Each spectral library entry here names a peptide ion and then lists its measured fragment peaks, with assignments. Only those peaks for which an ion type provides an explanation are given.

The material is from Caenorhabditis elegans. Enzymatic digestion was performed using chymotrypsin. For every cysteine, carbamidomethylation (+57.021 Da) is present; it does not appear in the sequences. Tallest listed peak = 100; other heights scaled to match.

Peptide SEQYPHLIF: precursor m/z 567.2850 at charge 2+
```
- [110.072,8] (immonium H)
- [120.081,18] (immonium F)
- [136.076,6] (immonium Y)
- [166.087,28] (y(1))
- [189.087,100] (a(2))
- [217.082,59] (b(2))
- [279.171,7] (y(2))
- [327.130,5] (b(3)-H2O)
- [345.141,21] (b(3))
- [348.204,40] (int. PHL)
- [364.235,10] (int. HLI)
- [398.183,15] (int. YPH)
- [461.288,27] (int. PHLI)
- [511.267,12] (int. YPHL)
- [526.241,8] (int. QYPH)
- [529.313,15] (y(4))
- [626.367,30] (y(5))
- [724.306,5] (b(6)-H2O)
- [742.316,22] (b(6))
- [789.428,8] (y(6))
- [827.404,8] (a(7))
- [855.399,7] (b(7))
```
Chance of being right: 0.99

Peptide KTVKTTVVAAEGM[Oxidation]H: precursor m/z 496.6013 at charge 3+
```
- [156.077,92] (y(1))
- [230.150,10] (b(2))
- [239.115,17] (y(2)-CH4SO)
- [258.109,10] (int. AEG)
- [296.136,35] (y(3)-CH4SO)
- [303.113,14] (y(2))
- [311.209,9] (b(3)-H2O)
- [329.219,20] (b(3))
- [360.134,51] (y(3))
- [405.145,9] (int. AEGM[Oxidation])
- [425.179,26] (y(4)-CH4SO)
- [430.267,17] (int. TVKT)
- [457.315,16] (b(4))
- [471.167,25] (y(4)-H2O)
- [489.177,44] (y(4))
- [560.215,82] (y(5))
- [567.254,100] (y(6)-CH4SO)
- [631.252,99] (y(6))
- [641.400,14] (b(6)-H2O)
- [659.411,17] (b(6))
- [666.322,35] (y(7)-CH4SO)
- [730.320,34] (y(7))
- [730.484,39] (a(7))
- [740.468,35] (b(7)-H2O)
- [758.478,45] (b(7))
- [829.552,22] (a(8))
- [857.546,9] (b(8))
```
Chance of being right: 0.99

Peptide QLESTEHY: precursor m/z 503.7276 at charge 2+
```
- [101.071,8] (a(1))
- [102.055,26] (immonium E)
- [110.071,76] (immonium H)
- [136.076,13] (immonium Y)
- [182.081,9] (y(1))
- [214.155,36] (a(2))
- [224.140,26] (b(2)-H2O)
- [242.150,7] (b(2))
- [249.099,14] (int. EH-H2O)
- [267.109,20] (int. EH)
- [301.130,13] (y(2)-H2O)
- [319.140,100] (y(2))
- [353.182,16] (b(3)-H2O)
- [368.157,9] (int. TEH)
- [430.173,16] (y(3)-H2O)
- [440.215,5] (b(4)-H2O)
- [448.184,15] (y(3))
- [455.189,14] (int. STEH)
- [531.220,5] (y(4)-H2O)
- [541.263,6] (b(5)-H2O)
- [549.231,20] (y(4))
- [618.253,7] (y(5)-H2O)
- [636.263,45] (y(5))
- [670.305,39] (b(6)-H2O)
- [747.294,27] (y(6)-H2O)
- [765.306,32] (y(6))
- [807.365,18] (b(7)-H2O)
- [825.376,9] (b(7))
- [878.390,7] (y(7))
```
Chance of being right: 0.99

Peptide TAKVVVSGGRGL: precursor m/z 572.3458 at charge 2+
```
- [145.097,5] (a(2))
- [173.092,5] (b(2))
- [199.144,2] (int. VV)
- [200.140,7] (int. AK)
- [228.171,3] (int. KV)
- [283.176,2] (b(3)-H2O)
- [299.208,2] (int. AKV)
- [301.188,11] (b(3))
- [327.240,3] (int. KVV)
- [372.262,3] (a(4))
- [382.245,9] (b(4)-H2O)
- [400.256,34] (b(4))
- [459.268,9] (y(5))
- [471.331,2] (a(5))
- [499.325,9] (b(5))
- [529.274,3] (y(6)-NH3)
- [546.301,32] (y(6))
- [598.394,2] (b(6))
- [628.342,2] (y(7)-NH3)
- [645.369,52] (y(7))
- [726.424,2] (y(8)-H2O)
- [744.437,100] (y(8))
- [843.506,59] (y(9))
- [971.601,17] (y(10))
```
Chance of being right: 0.99

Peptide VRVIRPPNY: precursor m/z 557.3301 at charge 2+
```
- [136.076,66] (immonium Y)
- [182.081,9] (y(1))
- [195.113,19] (int. PP)
- [212.103,10] (int. PN)
- [239.151,67] (b(2)-NH3)
- [256.177,18] (b(2))
- [338.219,15] (b(3)-NH3)
- [369.261,10] (int. RVI)
- [393.178,10] (y(3))
- [466.792,8] (b(8)++)
- [468.331,11] (b(4))
- [473.204,13] (y(4)-NH3)
- [490.231,60] (y(4))
- [607.405,100] (b(5)-NH3)
- [624.434,8] (b(5))
- [646.333,20] (y(5))
- [704.458,35] (b(6)-NH3)
- [759.413,37] (y(6))
- [858.485,70] (y(7))
- [915.556,12] (b(8)-NH3)
- [997.559,31] (y(8)-NH3)
```
Chance of being right: 0.99